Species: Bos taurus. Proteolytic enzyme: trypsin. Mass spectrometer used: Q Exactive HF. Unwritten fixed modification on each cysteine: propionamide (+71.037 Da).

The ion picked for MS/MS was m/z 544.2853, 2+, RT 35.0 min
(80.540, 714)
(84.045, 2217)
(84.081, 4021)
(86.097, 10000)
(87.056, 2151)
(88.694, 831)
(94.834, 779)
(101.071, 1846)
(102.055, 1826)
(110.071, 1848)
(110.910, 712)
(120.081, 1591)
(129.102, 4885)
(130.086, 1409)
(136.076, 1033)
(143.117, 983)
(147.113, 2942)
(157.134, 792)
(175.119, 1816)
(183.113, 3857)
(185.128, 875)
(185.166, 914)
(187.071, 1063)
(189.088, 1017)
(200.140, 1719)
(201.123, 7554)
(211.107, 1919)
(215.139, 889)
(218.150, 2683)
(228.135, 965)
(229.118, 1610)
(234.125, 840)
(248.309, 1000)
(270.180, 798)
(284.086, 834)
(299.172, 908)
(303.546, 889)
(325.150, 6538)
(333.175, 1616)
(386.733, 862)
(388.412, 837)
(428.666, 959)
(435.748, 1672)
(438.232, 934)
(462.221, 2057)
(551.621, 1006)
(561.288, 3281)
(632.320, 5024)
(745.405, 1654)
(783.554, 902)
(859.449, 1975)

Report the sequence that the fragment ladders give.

Precursor: m/z 544.2853; charge: 2+; neutral mass: 1086.556 Da.

y series, read from the C-terminus, starting from water plus a proton (19.018):
y1 147.113: +128.095 = K
y2 218.150: +71.037 = A
y3 333.175: +115.025 = D
y4 462.221: +129.046 = a gap consistent with E
y5 561.288: +99.067 = V
y6 632.320: +71.032 = A
y7 745.405: +113.085 = L/I
y8 859.449: +114.044 = N
Remaining mass between the last y ion and MH+: 228.11 = a gap that could be D + L/I, or E + V

Putting the steps together: (228.11 Da)NLAV(129.046 Da)DAK. This is not a full sequence. I and L are not distinguished.

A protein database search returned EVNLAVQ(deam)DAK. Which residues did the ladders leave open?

228.11: EV, 228.111 by calculation
129.046: Q(deam), 129.043 by calculation
Total: 1086.556 Da calculated, 1086.556 Da from the precursor.

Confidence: 99%
Annotation:
Imm-E-H2O	84.045
Imm-K-NH3	84.081
Imm-L/I	86.097
Imm-N	87.056
a1	102.055
y1-H2O	129.102
y1-NH3	130.086
y1	147.113
int. LA-CO	157.134
int. LA	185.128
int. DA	187.071
y2-H2O	200.140
a2	201.123
b2-H2O	211.107
y2	218.150
int. NL	228.135
b2	229.118
int. NLA	299.172
b3-H2O	325.150
y3	333.175
b4-H2O	438.232
y4	462.221
y5	561.288
y6	632.320
y7	745.405
y8	859.449